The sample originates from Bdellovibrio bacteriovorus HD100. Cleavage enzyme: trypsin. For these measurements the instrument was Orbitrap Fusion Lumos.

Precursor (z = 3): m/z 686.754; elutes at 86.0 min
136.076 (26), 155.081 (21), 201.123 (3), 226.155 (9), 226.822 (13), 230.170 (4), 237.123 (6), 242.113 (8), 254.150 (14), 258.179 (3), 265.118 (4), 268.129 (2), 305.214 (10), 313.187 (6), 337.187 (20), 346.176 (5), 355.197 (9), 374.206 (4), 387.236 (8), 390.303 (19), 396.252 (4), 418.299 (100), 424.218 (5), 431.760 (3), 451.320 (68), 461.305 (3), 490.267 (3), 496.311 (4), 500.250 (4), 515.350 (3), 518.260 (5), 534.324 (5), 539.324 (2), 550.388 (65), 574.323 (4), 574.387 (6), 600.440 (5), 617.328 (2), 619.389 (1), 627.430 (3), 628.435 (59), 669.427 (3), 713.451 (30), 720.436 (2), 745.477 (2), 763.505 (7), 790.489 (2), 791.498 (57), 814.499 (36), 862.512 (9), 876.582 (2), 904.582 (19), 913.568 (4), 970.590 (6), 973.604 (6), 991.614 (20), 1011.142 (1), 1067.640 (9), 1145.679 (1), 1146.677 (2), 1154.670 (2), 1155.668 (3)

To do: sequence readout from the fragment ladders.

The precursor's neutral mass is 2057.240 Da, given m/z 686.754 and charge 3+.

In the y series, reading runs from the C-terminus and begins at water plus a proton (19.018):
y1 451.320: +432.302 = K(+304.21)
y2 550.388: +99.068 = V
y3 713.451: +163.063 = Y
y4 814.499: +101.048 = T
y5 913.568: +99.069 = V
y6 970.590: +57.022 = G
y7 1067.640: +97.050 = P
y8 1154.670: +87.030 = S
Difference between MH+ and the last y ion: 903.58 = a gap, left open

b ions in order from the N-terminus, measured from a proton (1.007):
b1 418.299: +417.292 = L/I with the terminal +304.21
b2 515.350: +97.051 = P
b3 628.435: +113.085 = L/I
b4 791.498: +163.063 = Y
b5 904.582: +113.084 = L/I
b6 991.614: +87.032 = S
b8 1145.679: +154.065 = a mass that would fit G + P

The spectrum matches (+304.21)-IPLYISPGVTYVK(+304.21), whose calculated mass is 2057.242 Da. Telling L from I takes more than these masses.

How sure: 0.99
Peaks accounted for: 451.320 (y1 +K(+304.21)) | 550.388 (y2 +V) | 713.451 (y3 +Y) | 814.499 (y4 +T) | 913.568 (y5 +V) | 970.590 (y6 +G) | 1067.640 (y7 +P) | 534.324 (y7++) | 1154.670 (y8 +S) | 418.299 (b1 +(+304.21)-I) | 515.350 (b2 +P) | 628.435 (b3 +L) | 791.498 (b4 +Y) | 904.582 (b5 +I) | 991.614 (b6 +S) | 1145.679 (b8 +PG) | 973.604 (b6-H2O) | 390.303 (a1) | 600.440 (a3) | 763.505 (a4) | 876.582 (a5) | 155.081 (int PG) | 201.123 (int IS) | 237.123 (int TY-CO) | 242.113 (int SPG) | 254.150 (int PGV) | 265.118 (int TY) | 355.197 (int ISPG) | 374.206 (int PLY) | 518.260 (int PGVTY) | 574.323 (int PLYIS) | 617.328 (int PGVTYV) | 136.076 (imm. Y) | 305.214 (intact tag) | 1146.677 (b8 isotope) | 1155.668 (y8 isotope)